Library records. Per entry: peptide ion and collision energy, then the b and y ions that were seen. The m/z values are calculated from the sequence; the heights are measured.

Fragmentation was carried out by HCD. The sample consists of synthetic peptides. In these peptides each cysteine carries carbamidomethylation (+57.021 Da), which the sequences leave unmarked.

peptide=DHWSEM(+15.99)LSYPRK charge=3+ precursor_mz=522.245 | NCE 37
147.113 4 y1
200.637 3 y3 2+
253.093 90 b2
282.169 3 y4 2+
303.214 3 y2
325.685 3 y5 2+
328.127 2 b5 2+
400.267 65 y3
401.645 5 b6 2+
439.172 36 b3
455.744 1 y7 2+
526.204 18 b4
563.330 50 y4
563.782 2 y9 2+
650.362 100 y5
655.247 38 b5
763.446 29 y6
802.282 20 b6
910.482 2 y7
915.367 2 b7
1039.524 1 y8
1126.556 3 y9

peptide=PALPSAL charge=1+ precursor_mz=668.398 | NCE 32
132.102 1 y1
169.097 35 b2
203.139 5 y2
282.181 20 b3
290.171 8 y3
379.234 5 b4
387.224 100 y4
466.266 3 b5
500.308 13 y5
537.303 6 b6

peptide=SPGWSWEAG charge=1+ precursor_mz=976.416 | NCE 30
185.092 22 b2
242.114 83 b3
428.193 100 b4
462.198 7 y4
515.225 35 b5
701.304 26 b6
830.347 36 b7
889.384 16 y8
901.384 16 b8

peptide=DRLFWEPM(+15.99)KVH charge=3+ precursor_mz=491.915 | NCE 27
156.077 30 y1
255.145 3 y2
272.135 2 b2
314.168 100 y5 2+
359.687 19 b5 2+
378.689 1 y6 2+
383.240 7 y3
385.219 7 b3
424.208 8 b6 2+
471.729 2 y7 2+
530.276 8 y4
532.288 49 b4
601.805 1 y9 2+
610.300 1 b9 2+
627.328 87 y5
659.834 7 b10 2+
718.367 75 b5
756.371 3 y6
847.410 45 b6

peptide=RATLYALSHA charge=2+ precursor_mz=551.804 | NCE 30
227.114 71 y2
314.146 36 y3
338.692 4 b6 2+
395.235 5 b7 2+
427.230 6 y4
438.751 5 b8 2+
442.277 2 b4
498.267 39 y5
507.280 37 b9 2+
605.341 12 b5
661.330 2 y6
676.378 24 b6
789.462 46 b7
876.494 100 b8
946.499 3 y9

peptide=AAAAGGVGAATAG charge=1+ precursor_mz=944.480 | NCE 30
143.081 4 b2
147.076 3 y2
214.119 24 b3
248.124 8 y3
285.156 42 b4
319.161 7 y4
342.177 50 b5
390.198 3 y5
399.199 77 b6
447.220 13 y6
498.267 80 b7
546.288 11 y7
555.289 92 b8
603.310 9 y8
626.326 100 b9
660.331 11 y9
697.363 43 b10
731.368 5 y10
798.410 21 b11
802.405 3 y11
869.448 7 b12

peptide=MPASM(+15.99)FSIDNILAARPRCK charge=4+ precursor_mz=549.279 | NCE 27
147.113 6 y1
387.170 3 b4
394.221 1 y6 2+
429.740 11 y7 2+
438.575 3 y11 3+
476.270 3 y12 3+
486.282 46 y8 2+
534.205 17 b5
542.824 14 y9 2+
560.297 1 y4
599.846 34 y10 2+
657.359 100 y11 2+
681.273 13 b6
688.356 13 y18 3+
713.901 52 y12 2+
757.417 17 y13 2+
768.305 13 b7
830.951 4 y14 2+
881.390 1 b8
996.417 4 b9
1110.459 6 b10

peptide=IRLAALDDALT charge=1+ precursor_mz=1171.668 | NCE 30
270.192 6 b2
383.277 3 b3
525.351 3 b5
638.435 6 b6
753.462 74 b7
868.489 100 b8
939.526 6 b9
1052.610 13 b10

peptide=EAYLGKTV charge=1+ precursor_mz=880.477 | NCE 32
201.087 48 b2
219.134 9 y2
347.229 41 y3
364.150 100 b3
404.250 52 y4
477.234 17 b4
517.334 20 y5
534.256 13 b5
662.351 15 b6
680.398 12 y6
763.398 44 b7

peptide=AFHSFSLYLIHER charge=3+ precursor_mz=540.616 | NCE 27
175.119 12 y1
219.113 5 b2
221.114 19 y3 2+
277.656 25 y4 2+
304.162 13 y2
334.198 22 y5 2+
356.172 26 b3
415.730 29 y6 2+
441.220 97 y3
443.204 4 b4
472.272 3 y7 2+
477.229 12 b8 2+
515.788 12 y8 2+
554.305 100 y4
589.322 16 y9 2+
632.838 52 y10 2+
667.389 73 y5
677.304 16 b6
701.367 56 y11 2+
723.364 4 b12 2+
790.388 38 b7
830.452 35 y6
943.536 4 y7
953.452 49 b8
1030.568 12 y8
1066.536 23 b9
1179.620 4 b10